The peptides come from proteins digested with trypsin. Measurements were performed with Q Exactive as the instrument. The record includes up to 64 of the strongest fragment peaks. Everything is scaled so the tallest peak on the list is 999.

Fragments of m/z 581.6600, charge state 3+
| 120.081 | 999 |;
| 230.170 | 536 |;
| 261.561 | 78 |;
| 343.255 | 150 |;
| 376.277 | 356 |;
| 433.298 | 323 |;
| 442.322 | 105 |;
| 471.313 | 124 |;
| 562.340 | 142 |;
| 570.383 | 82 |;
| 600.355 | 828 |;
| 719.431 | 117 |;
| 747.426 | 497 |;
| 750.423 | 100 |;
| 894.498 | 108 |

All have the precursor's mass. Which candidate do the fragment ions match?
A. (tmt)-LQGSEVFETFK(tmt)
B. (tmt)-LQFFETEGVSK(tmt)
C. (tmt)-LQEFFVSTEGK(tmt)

C, peptide (tmt)-LQEFFVSTEGK(tmt). In terms of matched b and y ions, the counts are 3 for A, 4 for B and 9 for C.

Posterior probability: 0.99
Ions assigned: 120.081 immonium F; 600.355 b3; 230.170 intact tag; 747.426 b4; 376.277 y1; 433.298 y2; 343.255 b1; 562.340 y3; 471.313 b2; 719.431 a4; 894.498 b5; 750.423 y5